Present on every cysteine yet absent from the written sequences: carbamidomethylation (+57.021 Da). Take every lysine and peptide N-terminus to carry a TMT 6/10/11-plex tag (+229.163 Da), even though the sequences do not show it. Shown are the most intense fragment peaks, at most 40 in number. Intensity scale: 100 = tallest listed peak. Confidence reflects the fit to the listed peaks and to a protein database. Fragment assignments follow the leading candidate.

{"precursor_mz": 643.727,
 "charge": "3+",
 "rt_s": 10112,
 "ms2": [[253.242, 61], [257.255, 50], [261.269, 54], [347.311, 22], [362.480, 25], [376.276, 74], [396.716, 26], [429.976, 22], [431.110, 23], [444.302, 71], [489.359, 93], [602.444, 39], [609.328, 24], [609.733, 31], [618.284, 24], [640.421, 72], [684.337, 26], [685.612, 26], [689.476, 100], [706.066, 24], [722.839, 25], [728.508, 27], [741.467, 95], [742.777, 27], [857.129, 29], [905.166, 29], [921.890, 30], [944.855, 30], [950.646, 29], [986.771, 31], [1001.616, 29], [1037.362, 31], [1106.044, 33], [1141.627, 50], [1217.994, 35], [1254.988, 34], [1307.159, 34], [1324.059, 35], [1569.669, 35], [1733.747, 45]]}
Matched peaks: 376.276 y1 +K, 489.359 y2 +L, 602.444 y3 +I, 689.476 y4 +S, 444.302 b2 +LT, 640.421 b4 +PV, 741.467 b5 +T, 1141.627 b9
Sequences that fit: {"LTPVTVDGEVSILK": "99%"}
Formula: C82[13C]8H155N17[15N]2O26
Matched intensity: 37%
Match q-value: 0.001
Residues whose order the peaks leave open: L1-T2, P3-V4, V6-E9

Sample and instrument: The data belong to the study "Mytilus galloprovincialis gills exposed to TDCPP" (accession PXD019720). The origin of the sample is Mytilus galloprovincialis. The sample: run type: fraction series; material: gills; mixed conditions: control, solvent control (acetone) and TDCPP 10 µg/L at 7 and 28 days; extract: high pH reversed-phase peptide fraction; fraction: fraction 5. The digestion used trypsin. Spectra from LTQ Orbitrap Elite.